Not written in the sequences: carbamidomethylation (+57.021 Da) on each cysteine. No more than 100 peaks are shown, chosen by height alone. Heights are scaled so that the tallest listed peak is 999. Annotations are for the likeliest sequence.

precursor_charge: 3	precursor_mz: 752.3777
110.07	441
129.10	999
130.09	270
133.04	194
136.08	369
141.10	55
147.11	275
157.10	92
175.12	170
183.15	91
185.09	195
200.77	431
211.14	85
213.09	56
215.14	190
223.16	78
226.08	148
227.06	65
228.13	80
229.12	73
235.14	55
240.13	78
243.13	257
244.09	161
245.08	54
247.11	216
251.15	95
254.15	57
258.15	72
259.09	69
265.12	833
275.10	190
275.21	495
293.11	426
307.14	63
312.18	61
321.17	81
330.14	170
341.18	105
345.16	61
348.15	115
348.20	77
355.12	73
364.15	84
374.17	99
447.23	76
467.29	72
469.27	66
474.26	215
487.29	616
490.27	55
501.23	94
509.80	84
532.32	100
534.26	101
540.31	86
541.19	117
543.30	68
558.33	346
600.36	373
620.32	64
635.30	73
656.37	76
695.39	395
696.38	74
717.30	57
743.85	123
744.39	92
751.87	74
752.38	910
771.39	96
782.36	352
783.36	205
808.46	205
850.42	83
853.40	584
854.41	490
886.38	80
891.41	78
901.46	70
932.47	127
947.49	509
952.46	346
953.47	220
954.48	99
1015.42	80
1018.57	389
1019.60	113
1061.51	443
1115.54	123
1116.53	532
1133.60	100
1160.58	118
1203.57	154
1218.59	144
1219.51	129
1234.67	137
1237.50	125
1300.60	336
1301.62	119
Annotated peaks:
| m/z | ion |
|---|---|
| 147.11 | y1+ |
| 275.21 | y2+ |
| 487.29 | y4+ |
| 558.33 | y5+ |
| 695.39 | y6+ |
| 348.20 | y6++ |
| 808.46 | y7+ |
| 509.80 | y9++ |
| 1234.67 | y11+ |
| 932.47 | y16++ |
| 293.11 | b2+ |
| 1237.50 | b10+ |
| 129.10 | y1-H2O+ |
| 130.09 | y1-NH3+ |
| 469.27 | y4-H2O+ |
| 235.14 | y4-H2O++ |
| 540.31 | y5-H2O+ |
| 275.10 | b2-H2O+ |
| 374.17 | b3-H2O+ |
| 1219.51 | b10-H2O+ |
| 265.12 | a2+ |
| 341.18 | int(PDK) |
| 501.23 | int(ENEK) |
| 532.32 | int(PLIHA) |
| 110.07 | imm(H) |
| 136.08 | imm(Y) |
Best hit: EYVEENEKTDPLIHAPDKK
Reliability: 99%
Competing matches: nothing close
Chemical formula: C99H155N25O35 | Theoretical neutral mass: 2254.1117 Da | Explained intensity: 37% | Bond coverage: 10 of 18 | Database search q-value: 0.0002 | Neutral mass: 2254.111 Da

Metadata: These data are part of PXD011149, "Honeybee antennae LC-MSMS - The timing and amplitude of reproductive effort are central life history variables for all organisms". The sample was prepared from Apis mellifera. Digestion: trypsin. The spectra were recorded on Q Exactive.